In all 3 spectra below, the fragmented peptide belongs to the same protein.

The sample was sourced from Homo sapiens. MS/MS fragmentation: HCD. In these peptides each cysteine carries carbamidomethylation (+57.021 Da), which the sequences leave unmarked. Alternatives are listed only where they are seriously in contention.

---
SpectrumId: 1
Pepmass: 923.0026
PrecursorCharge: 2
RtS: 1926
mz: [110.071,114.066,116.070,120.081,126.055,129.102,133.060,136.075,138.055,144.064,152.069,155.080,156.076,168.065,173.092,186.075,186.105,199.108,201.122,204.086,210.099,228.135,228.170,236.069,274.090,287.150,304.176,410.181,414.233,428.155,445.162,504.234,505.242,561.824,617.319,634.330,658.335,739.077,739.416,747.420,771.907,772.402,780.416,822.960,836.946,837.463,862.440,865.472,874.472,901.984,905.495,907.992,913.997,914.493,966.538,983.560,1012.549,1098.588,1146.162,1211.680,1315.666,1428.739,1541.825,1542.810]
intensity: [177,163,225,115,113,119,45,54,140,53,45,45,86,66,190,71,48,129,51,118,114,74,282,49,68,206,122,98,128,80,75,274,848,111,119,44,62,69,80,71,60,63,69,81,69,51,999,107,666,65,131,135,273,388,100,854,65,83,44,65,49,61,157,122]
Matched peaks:
116.070 y1
173.092 y2
983.560 y9
1098.588 y10
1211.680 y11
1541.825 y15
304.176 b2
634.330 b6
747.420 b7
862.440 b8
617.319 b11(2+)
780.416 b14(2+)
865.472 b16(2+)
155.080 y2-18
966.538 y9-17
287.150 b2-17
1315.666 b12-17
658.335 b12-17(2+)
1542.810 b14-17
771.907 b14-17(2+)
913.997 parent-18(2+)
914.493 parent-17(2+)
228.135 int LN
120.081 F immonium
772.402 b14-17(2+) M+1
Peptide candidates:
1) FRSGSVIDQSRVLNLGP	99%

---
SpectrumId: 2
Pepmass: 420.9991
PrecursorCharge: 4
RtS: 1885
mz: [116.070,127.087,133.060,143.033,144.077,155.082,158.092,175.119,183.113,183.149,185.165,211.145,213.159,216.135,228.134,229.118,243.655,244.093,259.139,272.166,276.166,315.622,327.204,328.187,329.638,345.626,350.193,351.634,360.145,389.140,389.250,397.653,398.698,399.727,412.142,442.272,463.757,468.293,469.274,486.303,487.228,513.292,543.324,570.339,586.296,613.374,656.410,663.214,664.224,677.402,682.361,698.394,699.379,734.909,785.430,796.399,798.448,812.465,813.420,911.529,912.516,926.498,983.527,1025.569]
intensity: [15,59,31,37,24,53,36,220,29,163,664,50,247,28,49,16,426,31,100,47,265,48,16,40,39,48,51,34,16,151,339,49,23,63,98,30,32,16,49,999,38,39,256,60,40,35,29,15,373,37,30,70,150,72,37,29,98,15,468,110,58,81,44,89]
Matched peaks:
175.119 y1
276.166 y2
389.250 y3
486.303 y4
243.655 y4(2+)
543.324 y5
272.166 y5(2+)
656.410 y6
442.272 y8(2+)
613.374 y11(2+)
677.402 y12(2+)
734.909 y13(2+)
213.159 b2
328.187 b3
699.379 b6
350.193 b6(2+)
798.448 b7
399.727 b7(2+)
911.529 b8
1025.569 b9
513.292 b9(2+)
158.092 y1-17
259.139 y2-17
468.293 y4-18
469.274 y4-17
185.165 a2
127.087 int GP-28
155.082 int GP
183.149 int PI-28
211.145 int PI
228.134 int LN
229.118 int ID
244.093 int DQ
327.204 int VLN
487.228 int DQSR
Peptide candidates:
1) VIDQSRVLNLGPITR	99%

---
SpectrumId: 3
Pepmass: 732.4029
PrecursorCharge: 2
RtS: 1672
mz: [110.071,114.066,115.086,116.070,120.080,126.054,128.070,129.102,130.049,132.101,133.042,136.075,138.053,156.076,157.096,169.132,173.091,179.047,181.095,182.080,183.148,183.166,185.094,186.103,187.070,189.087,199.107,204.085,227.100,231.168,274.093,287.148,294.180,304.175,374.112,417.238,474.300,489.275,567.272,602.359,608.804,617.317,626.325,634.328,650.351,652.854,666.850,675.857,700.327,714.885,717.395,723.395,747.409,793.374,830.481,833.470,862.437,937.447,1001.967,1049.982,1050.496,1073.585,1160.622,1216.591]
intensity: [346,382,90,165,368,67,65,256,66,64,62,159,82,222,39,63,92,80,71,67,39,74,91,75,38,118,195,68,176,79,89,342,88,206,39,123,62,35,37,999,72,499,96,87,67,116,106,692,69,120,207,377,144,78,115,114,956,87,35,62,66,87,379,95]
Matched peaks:
132.101 y1
231.168 y2
474.300 y4
602.359 y5
1073.585 y10
1160.622 y11
304.175 b2
634.328 b6
747.409 b7
862.437 b8
617.317 b11(2+)
666.850 b12(2+)
650.351 y12-17(2+)
287.148 b2-17
1216.591 b11-17
608.804 b11-17(2+)
723.395 parent-18(2+)
120.080 F immonium
Peptide candidates:
1) FRSGSVIDQSRVL	99%

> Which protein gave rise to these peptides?
Uromodulin (UMOD, P07911).

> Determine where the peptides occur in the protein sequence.
FRSGSVIDQSRVL (587-599), FRSGSVIDQSRVLNLGP (587-603), VIDQSRVLNLGPITR (592-606).

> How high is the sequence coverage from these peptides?
The peptides include 20 of the 640 residues of the protein (3%).